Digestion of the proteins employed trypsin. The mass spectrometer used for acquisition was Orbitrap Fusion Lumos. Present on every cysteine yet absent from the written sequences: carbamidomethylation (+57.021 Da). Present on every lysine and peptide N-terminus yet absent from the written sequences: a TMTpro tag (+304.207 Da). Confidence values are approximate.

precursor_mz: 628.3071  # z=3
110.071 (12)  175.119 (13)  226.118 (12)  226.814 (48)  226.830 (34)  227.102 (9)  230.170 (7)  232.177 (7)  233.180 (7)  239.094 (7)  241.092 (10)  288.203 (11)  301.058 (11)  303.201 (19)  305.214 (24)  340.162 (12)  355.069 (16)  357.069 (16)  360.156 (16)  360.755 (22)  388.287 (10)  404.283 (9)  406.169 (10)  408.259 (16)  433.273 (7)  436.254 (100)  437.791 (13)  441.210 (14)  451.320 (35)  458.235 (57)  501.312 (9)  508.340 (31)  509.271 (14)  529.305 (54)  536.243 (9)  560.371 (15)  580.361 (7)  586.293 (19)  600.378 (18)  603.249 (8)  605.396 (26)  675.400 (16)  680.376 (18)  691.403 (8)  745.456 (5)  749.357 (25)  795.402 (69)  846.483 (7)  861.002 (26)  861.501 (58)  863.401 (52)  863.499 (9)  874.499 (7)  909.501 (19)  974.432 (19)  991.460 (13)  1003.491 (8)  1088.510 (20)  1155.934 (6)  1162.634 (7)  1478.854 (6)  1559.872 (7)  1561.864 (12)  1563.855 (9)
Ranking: {"MPFDPQNYQPGER": "99%"}
Molecular formula: C77[13C]7H124N20[15N]2O25S | Error: -0.5 ppm | Explained intensity: 42% | Bond coverage: 9 of 12 | Neutral mass: 1881.899 Da | Stretches of unproven order: P2-F3, P10-E12
Peak annotations: y1 175.12 | y4 458.24 | y5 586.29 | y6 749.36 | y7 863.40 | y8 991.46 | y9 1088.51 | b1 436.25 | b3 680.38 | b4 795.40 | y4-NH3 441.21 | y8-NH3 974.43 | y9-NH3(2+) 536.24 | b6-NH3 1003.49 | a1 408.26 | int PQN 340.16 | int PFD 360.16 | int QNY 406.17 | whole tag 305.21